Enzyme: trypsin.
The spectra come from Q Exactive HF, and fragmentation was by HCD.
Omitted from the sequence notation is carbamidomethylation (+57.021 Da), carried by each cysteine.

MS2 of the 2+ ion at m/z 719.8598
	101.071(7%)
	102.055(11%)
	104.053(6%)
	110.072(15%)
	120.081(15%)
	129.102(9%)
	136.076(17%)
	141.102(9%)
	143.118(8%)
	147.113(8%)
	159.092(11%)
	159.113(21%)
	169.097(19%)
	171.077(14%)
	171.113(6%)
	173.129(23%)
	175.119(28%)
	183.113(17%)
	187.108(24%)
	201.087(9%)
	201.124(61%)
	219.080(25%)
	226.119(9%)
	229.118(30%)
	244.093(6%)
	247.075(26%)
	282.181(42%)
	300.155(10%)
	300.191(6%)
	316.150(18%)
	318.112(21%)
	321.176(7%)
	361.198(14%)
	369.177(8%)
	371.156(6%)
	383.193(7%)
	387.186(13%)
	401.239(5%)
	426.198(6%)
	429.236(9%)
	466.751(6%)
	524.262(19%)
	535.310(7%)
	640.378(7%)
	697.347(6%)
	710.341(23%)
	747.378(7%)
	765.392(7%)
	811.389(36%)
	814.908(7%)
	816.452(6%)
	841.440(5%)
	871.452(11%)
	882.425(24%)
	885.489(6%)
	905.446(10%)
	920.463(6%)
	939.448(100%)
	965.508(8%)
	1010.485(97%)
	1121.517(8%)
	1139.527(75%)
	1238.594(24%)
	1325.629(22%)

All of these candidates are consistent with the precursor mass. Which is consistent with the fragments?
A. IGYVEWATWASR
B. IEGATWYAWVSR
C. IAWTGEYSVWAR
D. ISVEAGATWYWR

Answer D: ISVEAGATWYWR.

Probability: 0.99
Peak labels: 102.055 = imm. E, 136.076 = imm. Y, 159.092 = imm. W, 159.113 = int SV-CO, 169.097 = int SV-H2O, 173.129 = a2, 175.119 = y1, 183.113 = b2-H2O, 187.108 = int SV, 201.087 = int EA, 201.124 = b2, 229.118 = int VE, 282.181 = b3-H2O, 300.155 = int VEA, 300.191 = b3, 316.150 = int SVE, 361.198 = y2, 387.186 = int SVEA, 401.239 = a4, 429.236 = b4, 524.262 = y3, 710.341 = y4, 811.389 = y5, 882.425 = y6, 939.448 = y7, 1010.485 = y8, 1121.517 = y9-H2O, 1139.527 = y9, 1238.594 = y10, 1325.629 = y11